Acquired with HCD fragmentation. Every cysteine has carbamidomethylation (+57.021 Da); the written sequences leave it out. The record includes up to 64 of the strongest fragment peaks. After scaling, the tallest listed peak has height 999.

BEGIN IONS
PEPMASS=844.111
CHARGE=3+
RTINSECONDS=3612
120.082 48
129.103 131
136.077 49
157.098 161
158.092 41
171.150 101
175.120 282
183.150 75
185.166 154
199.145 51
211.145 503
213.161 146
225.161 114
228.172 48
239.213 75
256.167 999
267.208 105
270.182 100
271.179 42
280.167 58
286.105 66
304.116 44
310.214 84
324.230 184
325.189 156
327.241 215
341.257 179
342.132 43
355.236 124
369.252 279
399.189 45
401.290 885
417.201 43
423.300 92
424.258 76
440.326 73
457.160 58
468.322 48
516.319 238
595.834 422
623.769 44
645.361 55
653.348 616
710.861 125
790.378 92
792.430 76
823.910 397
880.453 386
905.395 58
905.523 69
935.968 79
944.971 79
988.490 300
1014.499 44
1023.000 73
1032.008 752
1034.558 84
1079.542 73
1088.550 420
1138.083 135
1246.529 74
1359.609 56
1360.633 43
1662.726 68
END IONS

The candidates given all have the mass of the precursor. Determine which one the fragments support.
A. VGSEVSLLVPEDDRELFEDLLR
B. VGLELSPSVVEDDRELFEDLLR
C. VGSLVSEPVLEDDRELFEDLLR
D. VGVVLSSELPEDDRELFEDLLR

Best fit: D

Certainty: 99%
Peak annotations:
b3	256.17
y3	401.29
y17^2+	1032.01
y10^2+	653.35
int. LP	211.15
y9^2+	595.83
y18^2+	1088.55
y13^2+	823.91
y14^2+	880.45
y16^2+	988.49
y1	175.12
int. GVVL	369.25
y4	516.32
a4	327.24
b2	157.10
int. VL-CO	185.17
int. VL	213.16
y19^2+	1138.08
a2	129.10
y11^2+	710.86
b4	355.24
int. VV-CO	171.15
y8	1034.56
y15-H2O^2+	935.97
y15^2+	944.97
y6	792.43
int. LP-CO	183.15
a5	440.33
y17-H2O^2+	1023.00
y18-H2O^2+	1079.54
y7	905.52
int. SSE-H2O	286.11
int. PEDD	457.16
y5	645.36
int. VV	199.15
b5	468.32
immonium F	120.08
a3	228.17
int. SSE	304.12
int. PED	342.13
int. LSSE	417.20
y2-NH3	271.18
y1-NH3	158.09